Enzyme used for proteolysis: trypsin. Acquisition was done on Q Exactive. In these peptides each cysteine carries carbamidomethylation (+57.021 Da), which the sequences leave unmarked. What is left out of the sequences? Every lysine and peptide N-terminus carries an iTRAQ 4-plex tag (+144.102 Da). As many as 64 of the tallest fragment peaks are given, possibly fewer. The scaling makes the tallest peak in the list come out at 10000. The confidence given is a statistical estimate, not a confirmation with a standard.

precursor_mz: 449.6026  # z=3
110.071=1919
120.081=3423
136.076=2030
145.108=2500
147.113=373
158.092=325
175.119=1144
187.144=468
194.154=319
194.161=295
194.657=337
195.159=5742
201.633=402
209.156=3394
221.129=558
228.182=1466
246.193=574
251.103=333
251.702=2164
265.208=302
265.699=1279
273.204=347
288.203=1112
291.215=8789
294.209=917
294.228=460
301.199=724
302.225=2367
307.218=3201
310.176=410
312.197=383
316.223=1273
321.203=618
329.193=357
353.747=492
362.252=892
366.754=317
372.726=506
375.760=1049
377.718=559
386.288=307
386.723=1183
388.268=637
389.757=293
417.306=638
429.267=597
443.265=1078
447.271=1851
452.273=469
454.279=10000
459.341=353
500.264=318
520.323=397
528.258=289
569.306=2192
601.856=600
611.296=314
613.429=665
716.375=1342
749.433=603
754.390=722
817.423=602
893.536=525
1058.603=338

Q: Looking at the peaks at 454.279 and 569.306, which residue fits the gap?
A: Measured gap 115.027 versus residue mass 115.027: a match to aspartate (D).

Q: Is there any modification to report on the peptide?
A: None to report.

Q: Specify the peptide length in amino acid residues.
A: 7 residues in total.

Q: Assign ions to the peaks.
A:
y1+: 291.215
y2+: 454.279
y3+: 569.306
y4+: 716.375
y5+: 817.423
b1+: 417.306
b1++: 209.156
b2++: 265.699
b3++: 316.223
b4++: 389.757
b5+: 893.536
b5++: 447.271
y1-H2O+: 273.204
b3-H2O+: 613.429
b3-H2O++: 307.218
imm F: 120.081
imm Y: 136.076
tag ion: 145.108

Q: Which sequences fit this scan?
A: KLTFDYK (90%)

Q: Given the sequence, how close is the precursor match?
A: Referenced to the computed m/z of 449.6063, the error is -8.3 ppm.

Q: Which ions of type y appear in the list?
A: y1, y2, y3, y4 and y5.

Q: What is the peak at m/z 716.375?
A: Ion: y4+. m/z: 716.375. Corresponds to the last 4 residues (FDYK), charge 1+.

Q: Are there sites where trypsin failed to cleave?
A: The chain stayed uncut after K1, which makes 1.